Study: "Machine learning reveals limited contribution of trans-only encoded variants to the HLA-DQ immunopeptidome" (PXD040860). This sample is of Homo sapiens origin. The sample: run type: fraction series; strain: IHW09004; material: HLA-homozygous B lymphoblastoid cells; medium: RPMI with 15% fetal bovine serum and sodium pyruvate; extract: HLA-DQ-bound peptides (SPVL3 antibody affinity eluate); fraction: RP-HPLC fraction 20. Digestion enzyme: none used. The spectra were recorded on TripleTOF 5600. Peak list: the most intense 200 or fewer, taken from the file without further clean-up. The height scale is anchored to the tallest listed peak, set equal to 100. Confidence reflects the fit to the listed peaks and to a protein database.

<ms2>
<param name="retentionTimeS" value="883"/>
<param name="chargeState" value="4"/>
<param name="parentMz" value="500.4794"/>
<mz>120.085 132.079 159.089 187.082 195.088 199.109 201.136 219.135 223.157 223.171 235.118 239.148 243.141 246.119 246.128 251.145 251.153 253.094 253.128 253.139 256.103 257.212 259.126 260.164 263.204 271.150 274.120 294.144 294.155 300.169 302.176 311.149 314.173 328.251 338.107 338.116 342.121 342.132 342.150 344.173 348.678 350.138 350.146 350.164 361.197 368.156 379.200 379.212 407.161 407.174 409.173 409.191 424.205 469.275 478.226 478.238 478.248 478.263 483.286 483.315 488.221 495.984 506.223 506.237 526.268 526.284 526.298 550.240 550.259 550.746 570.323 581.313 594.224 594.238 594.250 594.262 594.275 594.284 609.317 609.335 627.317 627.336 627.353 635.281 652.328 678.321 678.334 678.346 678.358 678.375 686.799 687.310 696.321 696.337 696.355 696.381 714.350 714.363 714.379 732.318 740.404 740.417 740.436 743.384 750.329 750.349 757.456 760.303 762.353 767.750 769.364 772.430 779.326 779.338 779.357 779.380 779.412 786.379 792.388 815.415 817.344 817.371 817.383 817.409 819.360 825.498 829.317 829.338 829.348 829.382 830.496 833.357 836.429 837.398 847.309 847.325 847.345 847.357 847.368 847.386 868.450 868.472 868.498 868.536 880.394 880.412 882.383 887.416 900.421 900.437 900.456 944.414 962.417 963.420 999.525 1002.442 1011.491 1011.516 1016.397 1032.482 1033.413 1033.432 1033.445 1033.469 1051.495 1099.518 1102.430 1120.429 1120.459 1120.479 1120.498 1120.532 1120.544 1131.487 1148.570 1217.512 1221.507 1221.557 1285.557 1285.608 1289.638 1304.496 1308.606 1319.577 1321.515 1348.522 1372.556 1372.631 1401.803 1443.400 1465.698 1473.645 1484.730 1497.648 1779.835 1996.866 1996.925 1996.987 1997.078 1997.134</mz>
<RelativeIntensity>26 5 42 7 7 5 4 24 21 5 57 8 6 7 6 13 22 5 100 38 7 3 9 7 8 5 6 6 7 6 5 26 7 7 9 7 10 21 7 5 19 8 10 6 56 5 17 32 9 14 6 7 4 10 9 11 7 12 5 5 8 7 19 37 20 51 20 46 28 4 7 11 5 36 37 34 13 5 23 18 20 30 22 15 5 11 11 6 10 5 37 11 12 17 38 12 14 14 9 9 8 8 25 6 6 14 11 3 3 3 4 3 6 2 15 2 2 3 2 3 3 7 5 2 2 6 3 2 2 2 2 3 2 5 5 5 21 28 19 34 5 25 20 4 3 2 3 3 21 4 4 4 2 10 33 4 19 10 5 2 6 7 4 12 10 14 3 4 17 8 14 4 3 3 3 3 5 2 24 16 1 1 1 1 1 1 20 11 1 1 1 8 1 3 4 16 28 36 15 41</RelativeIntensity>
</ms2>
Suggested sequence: HIQFTSWPDHGVPEDPH (confident)
Modified residues: none; Precursor mass error: -6.8 ppm; Intensity explained: 33%; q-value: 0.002; From protein: Receptor-type tyrosine-protein phosphatase C (PTPRC, P08575); Protein positions: 813-829; Observed mass: 1997.888 Da; Residues the ladder does not order: H1-I2, G11-V12, P13-E14, P16-H17
Peak labels: 253.128 is y2, 368.156 is y3, 594.250 is y5, 750.349 is y7, 887.416 is y8, 1002.442 is y9, 550.240 is y10 2+, 1285.557 is y11, 686.799 is y12 2+, 1473.645 is y13, 251.153 is b2, 379.212 is b3, 526.284 is b4, 627.317 is b5, 714.363 is b6, 900.421 is b7, 235.118 is y2-H2O, 350.146 is y3-H2O, 732.318 is y7-H2O, 361.197 is b3-H2O, 609.317 is b5-H2O, 696.355 is b6-H2O, 348.678 is b6-H2O 2+, 1484.730 is b13-H2O, 223.157 is a2, 495.984 is precursor-H2O 4+, 294.155 is int HGV, 342.132 is int PED, 506.237 is int PDHGV, 159.089 is immonium W, 550.746 is y10 2+ isotope